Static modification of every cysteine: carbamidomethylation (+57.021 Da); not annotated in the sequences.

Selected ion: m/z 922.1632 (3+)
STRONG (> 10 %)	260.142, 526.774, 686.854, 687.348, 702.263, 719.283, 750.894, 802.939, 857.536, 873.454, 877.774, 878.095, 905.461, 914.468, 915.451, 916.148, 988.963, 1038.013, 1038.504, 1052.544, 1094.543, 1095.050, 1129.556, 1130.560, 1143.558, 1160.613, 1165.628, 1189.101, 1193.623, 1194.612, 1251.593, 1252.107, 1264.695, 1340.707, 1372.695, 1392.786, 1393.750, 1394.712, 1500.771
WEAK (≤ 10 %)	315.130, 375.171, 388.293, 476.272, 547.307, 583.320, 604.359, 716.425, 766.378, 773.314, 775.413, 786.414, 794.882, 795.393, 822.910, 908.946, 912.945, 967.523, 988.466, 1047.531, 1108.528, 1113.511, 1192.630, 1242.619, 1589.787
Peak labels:
  388.293 y(3)
  526.774 b(8) 2+
  583.320 b(9) 2+
  686.854 y(12) 2+
  716.425 y(6)
  750.894 y(13) 2+
  802.939 b(13) 2+
  905.461 b(7)
  916.148 precursor-H2O 3+
  967.523 b(16) 2+
  1047.531 y(9)
  1052.544 b(8)
  1160.613 y(10)
  1165.628 b(9)
  1189.101 b(20) 2+
  1264.695 b(10)
  1372.695 y(12)
  1392.786 b(11)
  1500.771 y(13)
Top candidate: LREYETIFLVKPDLTDDNVDKLK (90%)
Modifications: none
Formula: C125H202N30O40
Error: -0.6 ppm
Cleavages seen: 10 of 22
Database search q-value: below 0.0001
Protein: Small ribosomal subunit protein bS6 (rpsF, Q1D291)
Protein positions: 10-32
Organism: Myxococcus xanthus
Residues the ladder does not order: L1-I7, P12-D13, T15-D16, N18-D20, K21-K23
Likely interfering peptide: MKDQAIVCNIGHFDNEIEVASLEK, charge 3, m/z 920.78; its peaks: b(2) 260.142, b(3) 375.171, y(4) 476.272, y(5) 547.307, b(6) 687.348, b(7) 786.414

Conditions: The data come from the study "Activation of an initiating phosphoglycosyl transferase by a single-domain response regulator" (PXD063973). The sample material stems from Myxococcus xanthus DK 1622. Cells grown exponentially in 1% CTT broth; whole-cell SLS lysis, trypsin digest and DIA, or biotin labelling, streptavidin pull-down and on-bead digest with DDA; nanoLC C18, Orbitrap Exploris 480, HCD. Recorded for this sample: strain: DK1622 background; material: cells. The proteins were cleaved with trypsin. Instrument: Orbitrap Exploris 480; fragmentation: HCD.